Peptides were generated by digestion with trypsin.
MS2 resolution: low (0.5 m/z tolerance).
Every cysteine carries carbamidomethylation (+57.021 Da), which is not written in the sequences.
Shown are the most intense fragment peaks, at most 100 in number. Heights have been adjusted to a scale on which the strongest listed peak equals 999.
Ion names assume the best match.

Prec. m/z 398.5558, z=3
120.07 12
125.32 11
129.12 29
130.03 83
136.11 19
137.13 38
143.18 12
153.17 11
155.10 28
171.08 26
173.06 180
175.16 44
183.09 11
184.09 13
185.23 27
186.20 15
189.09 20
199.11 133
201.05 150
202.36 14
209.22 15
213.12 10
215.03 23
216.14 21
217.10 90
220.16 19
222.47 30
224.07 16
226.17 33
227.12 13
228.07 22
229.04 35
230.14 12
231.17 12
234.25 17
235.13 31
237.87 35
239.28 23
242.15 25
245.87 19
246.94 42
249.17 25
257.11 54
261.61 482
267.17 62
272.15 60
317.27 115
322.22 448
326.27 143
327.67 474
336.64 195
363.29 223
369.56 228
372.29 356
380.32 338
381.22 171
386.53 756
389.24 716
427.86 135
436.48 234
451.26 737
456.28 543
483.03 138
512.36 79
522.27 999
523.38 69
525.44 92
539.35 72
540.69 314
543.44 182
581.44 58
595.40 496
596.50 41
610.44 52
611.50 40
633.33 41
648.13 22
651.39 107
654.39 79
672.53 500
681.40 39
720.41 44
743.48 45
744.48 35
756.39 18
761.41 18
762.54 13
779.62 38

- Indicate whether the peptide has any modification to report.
  Negative.

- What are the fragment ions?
  175.16 (y1 +R), 322.22 (y2 +F), 451.26 (y3 +E), 226.17 (y3 2+), 522.27 (y4 +A), 261.61 (y4 2+), 651.39 (y5 +E), 369.56 (y6 2+ +S), 483.03 (y8 2+ +LL), 456.28 (b4), 543.44 (b5 +S), 672.53 (b6 +E), 336.64 (b6 2+), 743.48 (b7 +A), 372.29 (b7 2+), 633.33 (y5-H2O), 317.27 (y5-H2O 2+), 720.41 (y6-H2O), 654.39 (b6-H2O), 363.29 (b7-H2O 2+), 427.86 (b8-H2O 2+), 326.27 (y5 2+ or b3-NH3), 523.38 (y4 iso1)

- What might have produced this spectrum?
  KTLLSEAEFR - 99%

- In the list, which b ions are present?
  b4, b5, b6 and b7.

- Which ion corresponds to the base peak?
  The peak at m/z 522.27 comes from y4, that is, the last 4 residues (AEFR), charge 1+.

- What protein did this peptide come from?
  DNA-directed RNA polymerase subunit beta' (rpoC, P0C1T4), residues 147 to 156 (shared; other genes: 2).